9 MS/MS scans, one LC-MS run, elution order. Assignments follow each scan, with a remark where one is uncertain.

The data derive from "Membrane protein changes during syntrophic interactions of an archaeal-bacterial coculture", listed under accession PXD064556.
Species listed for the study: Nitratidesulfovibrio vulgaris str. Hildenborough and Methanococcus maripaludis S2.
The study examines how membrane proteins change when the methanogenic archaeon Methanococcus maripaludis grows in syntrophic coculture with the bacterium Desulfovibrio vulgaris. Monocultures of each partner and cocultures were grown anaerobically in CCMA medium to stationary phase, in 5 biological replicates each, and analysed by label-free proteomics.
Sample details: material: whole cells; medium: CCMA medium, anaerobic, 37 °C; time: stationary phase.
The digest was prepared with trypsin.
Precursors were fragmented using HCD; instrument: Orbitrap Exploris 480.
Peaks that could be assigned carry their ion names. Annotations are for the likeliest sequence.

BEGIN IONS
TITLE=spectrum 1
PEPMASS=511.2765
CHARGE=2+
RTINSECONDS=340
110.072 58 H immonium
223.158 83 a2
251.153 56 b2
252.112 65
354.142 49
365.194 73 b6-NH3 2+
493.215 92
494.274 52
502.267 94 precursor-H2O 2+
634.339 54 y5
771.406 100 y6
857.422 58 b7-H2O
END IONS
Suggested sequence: HIHTEKEK
Estimated probability: 0.30
Alternative assignments: nothing close

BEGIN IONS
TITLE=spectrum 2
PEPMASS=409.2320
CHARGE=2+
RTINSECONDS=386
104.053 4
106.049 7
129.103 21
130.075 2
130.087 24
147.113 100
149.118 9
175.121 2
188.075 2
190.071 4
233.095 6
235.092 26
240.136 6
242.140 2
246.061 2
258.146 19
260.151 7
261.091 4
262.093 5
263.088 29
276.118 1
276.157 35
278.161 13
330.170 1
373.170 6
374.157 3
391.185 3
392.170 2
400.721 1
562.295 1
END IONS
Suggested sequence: not identified

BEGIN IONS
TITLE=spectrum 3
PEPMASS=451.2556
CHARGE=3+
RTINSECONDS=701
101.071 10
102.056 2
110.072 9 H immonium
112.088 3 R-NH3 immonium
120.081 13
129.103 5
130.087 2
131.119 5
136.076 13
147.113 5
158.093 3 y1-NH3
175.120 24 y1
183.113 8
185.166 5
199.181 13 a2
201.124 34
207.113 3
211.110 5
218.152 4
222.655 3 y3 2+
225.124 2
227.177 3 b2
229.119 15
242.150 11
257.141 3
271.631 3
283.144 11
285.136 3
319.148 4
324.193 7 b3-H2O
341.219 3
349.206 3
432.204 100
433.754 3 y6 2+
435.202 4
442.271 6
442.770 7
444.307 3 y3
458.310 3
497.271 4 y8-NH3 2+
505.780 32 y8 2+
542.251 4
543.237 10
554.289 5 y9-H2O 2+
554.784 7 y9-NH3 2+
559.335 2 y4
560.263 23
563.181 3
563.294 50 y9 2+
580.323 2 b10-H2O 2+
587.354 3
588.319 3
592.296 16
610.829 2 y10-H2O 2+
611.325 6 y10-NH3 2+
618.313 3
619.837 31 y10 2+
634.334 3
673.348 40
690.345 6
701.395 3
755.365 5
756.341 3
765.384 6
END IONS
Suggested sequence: ILDGSHK(+42.01)DLRR
Estimated probability: 0.98
Alternative assignments: nothing close
Calculated mass: 1350.7368 Da
Precursor error: +6.0 ppm
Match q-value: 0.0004
Protein: Glyceraldehyde-3-phosphate dehydrogenase (gap-2, Q72A53)

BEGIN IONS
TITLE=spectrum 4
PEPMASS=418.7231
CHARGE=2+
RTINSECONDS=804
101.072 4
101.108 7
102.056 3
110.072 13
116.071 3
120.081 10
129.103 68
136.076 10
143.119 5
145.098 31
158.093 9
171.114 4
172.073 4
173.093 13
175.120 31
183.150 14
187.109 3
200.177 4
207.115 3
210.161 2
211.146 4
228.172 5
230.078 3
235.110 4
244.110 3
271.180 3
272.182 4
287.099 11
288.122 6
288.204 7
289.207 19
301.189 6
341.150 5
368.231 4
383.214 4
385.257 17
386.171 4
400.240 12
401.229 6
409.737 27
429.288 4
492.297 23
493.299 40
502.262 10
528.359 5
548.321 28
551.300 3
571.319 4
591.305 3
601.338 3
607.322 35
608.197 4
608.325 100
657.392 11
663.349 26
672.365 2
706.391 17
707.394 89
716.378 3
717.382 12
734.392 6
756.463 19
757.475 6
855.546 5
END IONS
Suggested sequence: unassigned

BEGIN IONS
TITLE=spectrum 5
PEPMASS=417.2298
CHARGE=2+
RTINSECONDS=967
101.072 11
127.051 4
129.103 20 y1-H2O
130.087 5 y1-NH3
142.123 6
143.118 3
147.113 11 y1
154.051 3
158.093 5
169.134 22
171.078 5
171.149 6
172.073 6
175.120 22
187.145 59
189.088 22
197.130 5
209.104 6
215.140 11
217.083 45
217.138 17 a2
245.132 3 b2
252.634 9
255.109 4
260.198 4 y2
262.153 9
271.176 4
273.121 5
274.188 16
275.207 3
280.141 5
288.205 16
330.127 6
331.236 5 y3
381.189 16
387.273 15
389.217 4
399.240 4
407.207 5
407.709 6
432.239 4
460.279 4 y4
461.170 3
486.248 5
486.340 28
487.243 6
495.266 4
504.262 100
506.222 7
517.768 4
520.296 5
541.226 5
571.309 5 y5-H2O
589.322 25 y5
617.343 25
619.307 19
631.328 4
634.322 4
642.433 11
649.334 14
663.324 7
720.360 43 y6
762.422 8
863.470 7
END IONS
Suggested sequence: LMEEALK
Estimated probability: 0.98
Alternative assignments: nothing close
Calculated mass: 832.4364 Da
Precursor error: +10.3 ppm
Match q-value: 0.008
Protein: Large ribosomal subunit protein uL5 (rplE, Q72CG8)
Probable co-eluting peptide: AHATPQGVVVLR [z=3] - y1 175.12, b2 209.10, b3 280.14, y2 288.21, b4 381.19, y3 387.27, y4 486.34, y6 642.43, b7 663.32

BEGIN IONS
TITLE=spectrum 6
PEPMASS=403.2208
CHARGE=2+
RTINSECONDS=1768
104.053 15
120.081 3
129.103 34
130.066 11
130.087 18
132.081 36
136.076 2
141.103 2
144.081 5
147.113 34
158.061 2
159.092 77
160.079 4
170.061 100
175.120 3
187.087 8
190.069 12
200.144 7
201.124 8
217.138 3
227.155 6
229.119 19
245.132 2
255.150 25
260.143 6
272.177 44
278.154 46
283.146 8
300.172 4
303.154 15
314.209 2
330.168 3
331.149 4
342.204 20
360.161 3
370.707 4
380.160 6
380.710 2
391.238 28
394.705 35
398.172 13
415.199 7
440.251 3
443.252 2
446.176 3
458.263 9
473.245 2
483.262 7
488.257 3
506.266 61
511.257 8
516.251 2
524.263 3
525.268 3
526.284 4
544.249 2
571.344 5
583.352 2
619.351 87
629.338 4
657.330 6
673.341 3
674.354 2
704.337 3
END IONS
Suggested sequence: not identified

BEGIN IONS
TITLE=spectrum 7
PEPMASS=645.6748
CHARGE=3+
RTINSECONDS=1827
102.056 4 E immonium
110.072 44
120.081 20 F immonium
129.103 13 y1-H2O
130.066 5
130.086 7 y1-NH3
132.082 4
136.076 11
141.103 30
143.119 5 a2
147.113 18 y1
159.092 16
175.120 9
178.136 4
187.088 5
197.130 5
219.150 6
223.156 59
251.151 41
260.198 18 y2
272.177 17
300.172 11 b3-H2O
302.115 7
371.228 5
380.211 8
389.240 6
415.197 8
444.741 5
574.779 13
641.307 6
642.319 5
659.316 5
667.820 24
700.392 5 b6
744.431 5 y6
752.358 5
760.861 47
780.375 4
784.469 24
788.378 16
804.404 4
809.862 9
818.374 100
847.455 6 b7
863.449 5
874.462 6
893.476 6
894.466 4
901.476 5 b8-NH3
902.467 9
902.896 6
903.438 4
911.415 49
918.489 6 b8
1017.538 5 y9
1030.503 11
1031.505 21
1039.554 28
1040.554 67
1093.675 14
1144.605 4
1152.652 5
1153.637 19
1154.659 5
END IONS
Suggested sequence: GLFRPEFAGSEEQNLLK
Estimated probability: 0.90
Alternative assignments: nothing close
Calculated mass: 1933.9898 Da
Precursor error: +6.6 ppm
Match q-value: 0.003
Protein: Solute-binding protein family 3/N-terminal domain-containing protein (DVU_2662, Q728E1)
Probable co-eluting peptide: HIFENFIEIK [z=2] - b2 251.15, y3 389.24, b5 641.31, b6 788.38, b8 1030.50, y8 1039.55

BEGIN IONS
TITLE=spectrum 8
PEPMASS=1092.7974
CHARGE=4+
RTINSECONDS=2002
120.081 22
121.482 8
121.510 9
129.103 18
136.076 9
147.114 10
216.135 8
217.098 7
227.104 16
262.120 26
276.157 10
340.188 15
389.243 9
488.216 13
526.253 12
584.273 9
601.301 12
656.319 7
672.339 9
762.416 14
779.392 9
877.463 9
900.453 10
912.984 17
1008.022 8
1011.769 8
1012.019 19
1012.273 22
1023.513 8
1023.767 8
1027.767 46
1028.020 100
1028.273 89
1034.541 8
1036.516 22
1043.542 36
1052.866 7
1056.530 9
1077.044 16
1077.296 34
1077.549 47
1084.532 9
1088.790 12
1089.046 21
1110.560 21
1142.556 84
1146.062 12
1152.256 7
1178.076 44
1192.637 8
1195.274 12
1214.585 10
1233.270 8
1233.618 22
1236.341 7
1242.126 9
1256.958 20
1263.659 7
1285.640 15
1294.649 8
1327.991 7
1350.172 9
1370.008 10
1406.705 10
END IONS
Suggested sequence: unassigned

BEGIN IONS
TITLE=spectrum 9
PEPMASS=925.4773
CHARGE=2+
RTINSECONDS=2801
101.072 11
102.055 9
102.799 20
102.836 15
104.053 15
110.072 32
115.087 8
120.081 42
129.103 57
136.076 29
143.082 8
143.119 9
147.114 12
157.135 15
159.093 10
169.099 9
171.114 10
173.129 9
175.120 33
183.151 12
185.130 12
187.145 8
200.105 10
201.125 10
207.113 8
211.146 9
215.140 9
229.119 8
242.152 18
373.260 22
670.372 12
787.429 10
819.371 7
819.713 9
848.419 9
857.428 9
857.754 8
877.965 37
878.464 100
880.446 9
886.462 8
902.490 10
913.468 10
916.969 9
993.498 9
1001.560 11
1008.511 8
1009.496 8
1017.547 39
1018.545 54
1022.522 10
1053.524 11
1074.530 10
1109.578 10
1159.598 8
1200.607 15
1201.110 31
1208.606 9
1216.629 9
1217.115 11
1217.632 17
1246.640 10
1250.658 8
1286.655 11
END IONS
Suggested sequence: not identified